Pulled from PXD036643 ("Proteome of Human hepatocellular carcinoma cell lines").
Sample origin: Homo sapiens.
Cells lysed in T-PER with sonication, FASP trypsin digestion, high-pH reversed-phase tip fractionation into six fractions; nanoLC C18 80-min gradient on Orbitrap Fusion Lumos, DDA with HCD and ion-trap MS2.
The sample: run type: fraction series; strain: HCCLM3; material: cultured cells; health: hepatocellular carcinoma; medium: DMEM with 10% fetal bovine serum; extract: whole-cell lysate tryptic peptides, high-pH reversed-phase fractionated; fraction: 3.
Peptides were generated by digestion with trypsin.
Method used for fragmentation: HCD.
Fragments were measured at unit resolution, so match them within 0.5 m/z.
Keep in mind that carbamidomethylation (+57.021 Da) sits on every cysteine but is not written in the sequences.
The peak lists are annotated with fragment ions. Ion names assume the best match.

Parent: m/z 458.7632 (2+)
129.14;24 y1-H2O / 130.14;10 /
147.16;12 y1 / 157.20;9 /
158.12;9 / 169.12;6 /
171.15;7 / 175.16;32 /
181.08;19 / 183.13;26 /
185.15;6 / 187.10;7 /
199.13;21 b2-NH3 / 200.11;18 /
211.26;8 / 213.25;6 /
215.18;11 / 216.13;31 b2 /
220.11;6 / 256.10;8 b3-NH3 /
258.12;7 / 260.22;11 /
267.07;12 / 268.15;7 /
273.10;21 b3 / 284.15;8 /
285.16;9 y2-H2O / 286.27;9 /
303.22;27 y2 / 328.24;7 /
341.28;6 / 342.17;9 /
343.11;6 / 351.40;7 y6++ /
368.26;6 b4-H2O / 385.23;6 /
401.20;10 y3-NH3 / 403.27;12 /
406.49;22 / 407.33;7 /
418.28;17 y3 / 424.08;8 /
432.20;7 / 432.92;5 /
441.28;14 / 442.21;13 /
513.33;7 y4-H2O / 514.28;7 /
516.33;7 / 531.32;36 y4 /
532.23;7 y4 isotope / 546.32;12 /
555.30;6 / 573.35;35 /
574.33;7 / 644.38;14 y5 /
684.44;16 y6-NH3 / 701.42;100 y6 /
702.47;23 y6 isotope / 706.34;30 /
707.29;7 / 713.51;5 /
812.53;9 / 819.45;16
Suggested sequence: SQGLLDRK
Conf.: 99%
Mods: none; Chemical formula: C38H69N13O13; Calculated mass: 915.5138 Da; Precursor error: -2.1 ppm; Share of listed intensity explained: 44%; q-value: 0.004; Protein match: Syndecan-1 (SDC1, P18827); Protein positions: 243-250; Measured neutral mass: 915.512 Da; Stretches of unproven order: S1-Q2